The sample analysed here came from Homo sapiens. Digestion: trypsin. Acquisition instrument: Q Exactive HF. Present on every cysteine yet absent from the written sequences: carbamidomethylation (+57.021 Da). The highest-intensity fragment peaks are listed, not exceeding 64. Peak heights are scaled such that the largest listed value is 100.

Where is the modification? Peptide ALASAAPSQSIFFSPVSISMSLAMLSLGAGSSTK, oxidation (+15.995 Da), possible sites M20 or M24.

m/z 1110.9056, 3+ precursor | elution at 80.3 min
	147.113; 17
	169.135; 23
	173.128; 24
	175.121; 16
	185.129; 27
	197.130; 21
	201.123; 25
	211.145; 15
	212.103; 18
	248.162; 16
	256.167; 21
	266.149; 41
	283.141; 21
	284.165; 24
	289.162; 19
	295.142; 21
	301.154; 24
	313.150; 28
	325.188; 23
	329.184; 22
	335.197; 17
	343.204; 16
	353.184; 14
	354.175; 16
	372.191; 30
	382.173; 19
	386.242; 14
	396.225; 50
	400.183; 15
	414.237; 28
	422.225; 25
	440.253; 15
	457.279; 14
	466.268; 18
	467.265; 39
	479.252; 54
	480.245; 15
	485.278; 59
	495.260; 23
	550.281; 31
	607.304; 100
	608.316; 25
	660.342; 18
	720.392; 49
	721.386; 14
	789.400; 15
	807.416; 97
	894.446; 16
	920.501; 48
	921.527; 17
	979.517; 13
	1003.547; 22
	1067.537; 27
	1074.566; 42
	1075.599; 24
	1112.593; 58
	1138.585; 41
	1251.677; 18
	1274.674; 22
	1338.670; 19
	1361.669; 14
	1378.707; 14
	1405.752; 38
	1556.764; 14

For y11 at 1067.537, y12 at 1138.585 and y14 at 1338.670, M24 gives a match and placement on M20 gives none. The modification resides on M24; written in full, ALASAAPSQSIFFSPVSISMSLAM[Oxidation]LSLGAGSSTK.

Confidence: very high
Peak assignments:
m/z 147.113: y1
m/z 169.135: int PV-CO
m/z 173.128: int SI-CO
m/z 185.129: b2
m/z 197.130: int PV
m/z 201.123: int SI
m/z 248.162: y2
m/z 256.167: b3
m/z 295.142: int PSQ-H2O
m/z 301.154: int ASAA
m/z 313.150: int PSQ
m/z 325.188: b4-H2O
m/z 329.184: int QSI
m/z 335.197: y3
m/z 343.204: b4
m/z 386.242: a5
m/z 396.225: b5-H2O
m/z 400.183: int PSQS
m/z 414.237: b5
m/z 422.225: y4
m/z 457.279: a6
m/z 467.265: b6-H2O
m/z 479.252: y5
m/z 485.278: b6
m/z 495.260: int SIFF
m/z 550.281: y6
m/z 607.304: y7
m/z 660.342: int PSQSIF
m/z 720.392: y8
m/z 789.400: y9-H2O
m/z 807.416: y9
m/z 920.501: y10
m/z 979.517: b11-H2O
m/z 1003.547: y11-CH4SO
m/z 1067.537: y11
m/z 1138.585: y12
m/z 1251.677: y13
m/z 1338.670: y14
m/z 1361.669: b14-NH3
m/z 1378.707: b14
m/z 1556.764: y16